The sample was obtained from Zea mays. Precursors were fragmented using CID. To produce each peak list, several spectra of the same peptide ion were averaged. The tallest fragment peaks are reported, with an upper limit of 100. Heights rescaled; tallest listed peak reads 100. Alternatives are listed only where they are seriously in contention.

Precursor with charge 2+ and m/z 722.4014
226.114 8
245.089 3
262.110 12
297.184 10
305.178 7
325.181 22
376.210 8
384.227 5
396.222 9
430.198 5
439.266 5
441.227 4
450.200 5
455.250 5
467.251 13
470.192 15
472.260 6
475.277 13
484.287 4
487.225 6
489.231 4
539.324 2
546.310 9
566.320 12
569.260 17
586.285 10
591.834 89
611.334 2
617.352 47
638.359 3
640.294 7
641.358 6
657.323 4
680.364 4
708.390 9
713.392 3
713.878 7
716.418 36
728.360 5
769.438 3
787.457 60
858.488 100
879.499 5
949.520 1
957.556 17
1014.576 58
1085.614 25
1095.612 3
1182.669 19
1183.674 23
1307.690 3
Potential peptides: {"FNPAGVAAVAAVAASK": "firm, 99%"}
Calculated monoisotopic mass: 1442.7882 Da
Backbone bonds with an ion: 12 of 15
Stretches of unproven order: F1-N2, A14-K16
Peak annotations: 305.178 y3, 376.210 y4, 475.277 y5, 546.310 y6, 617.352 y7, 716.418 y8, 787.457 y9, 858.488 y10, 957.556 y11, 1014.576 y12, 1085.614 y13, 1182.669 y14, 591.834 y14²⁺, 262.110 b2, 430.198 b4, 487.225 b5, 586.285 b6, 657.323 b7, 728.360 b8, 769.438 y9-H2O, 245.089 b2-NH3, 470.192 b5-NH3, 569.260 b6-NH3, 640.294 b7-NH3, 713.392 parent-H2O²⁺, 713.878 parent-NH3²⁺, 226.114 internal PAG, 325.181 internal PAGV, 396.222 internal PAGVA, 467.251 internal PAGVAA, 1183.674 y14 iso1